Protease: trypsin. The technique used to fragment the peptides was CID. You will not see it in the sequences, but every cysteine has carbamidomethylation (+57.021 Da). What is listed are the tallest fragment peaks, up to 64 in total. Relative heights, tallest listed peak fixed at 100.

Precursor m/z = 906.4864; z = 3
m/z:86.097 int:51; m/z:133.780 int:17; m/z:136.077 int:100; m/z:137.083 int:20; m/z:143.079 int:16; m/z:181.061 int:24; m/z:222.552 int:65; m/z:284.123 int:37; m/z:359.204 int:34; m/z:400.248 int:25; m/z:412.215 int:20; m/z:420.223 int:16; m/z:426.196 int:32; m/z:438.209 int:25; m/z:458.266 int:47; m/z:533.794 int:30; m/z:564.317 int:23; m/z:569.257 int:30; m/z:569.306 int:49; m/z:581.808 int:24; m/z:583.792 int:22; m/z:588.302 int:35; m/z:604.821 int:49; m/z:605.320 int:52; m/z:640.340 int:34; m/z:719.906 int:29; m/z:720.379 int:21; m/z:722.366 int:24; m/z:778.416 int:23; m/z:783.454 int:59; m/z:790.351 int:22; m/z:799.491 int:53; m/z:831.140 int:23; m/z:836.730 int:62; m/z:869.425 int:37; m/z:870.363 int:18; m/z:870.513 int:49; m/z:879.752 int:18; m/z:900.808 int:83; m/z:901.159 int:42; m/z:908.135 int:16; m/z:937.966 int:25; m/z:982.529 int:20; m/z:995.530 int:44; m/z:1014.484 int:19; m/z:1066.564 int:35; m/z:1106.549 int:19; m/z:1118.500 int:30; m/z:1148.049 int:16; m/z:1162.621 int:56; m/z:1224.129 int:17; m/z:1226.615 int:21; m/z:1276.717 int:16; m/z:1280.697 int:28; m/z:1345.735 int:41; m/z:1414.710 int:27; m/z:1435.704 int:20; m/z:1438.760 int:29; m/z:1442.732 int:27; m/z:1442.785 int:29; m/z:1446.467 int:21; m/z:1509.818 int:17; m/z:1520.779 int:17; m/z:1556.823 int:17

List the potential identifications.
RDWLVIPDAAAAYIYEAVNKVSPR
Chance of being right: 0.99

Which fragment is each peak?
136.077  Y immonium
900.808  precursor-NH3³⁺
783.454  b6
1162.621  y10
799.491  y7
605.320  b11²⁺ iso1
86.097  L/I immonium
569.306  b10²⁺
870.513  y8
604.821  b11²⁺
458.266  y4
995.530  b8
284.123  internal-PDA
1066.564  b9
640.340  b12²⁺
359.204  y3
426.196  internal-PDAAA
533.794  b9²⁺
569.257  internal-YIYE
1438.760  y12
1442.732  b13
400.248  y7²⁺
581.808  y10²⁺
778.416  b14²⁺
982.529  y9-NH3
1509.818  y13

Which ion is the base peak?
mz=136.077; ion=Y immonium; description=the immonium ion of tyrosine

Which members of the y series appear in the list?
y3, y4, y7, y8, y10, y12 and y13.

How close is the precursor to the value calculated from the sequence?
A theoretical m/z of 906.4852 puts the error at +1.4 ppm.

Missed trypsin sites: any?
Yes, 2: after R1 and K20.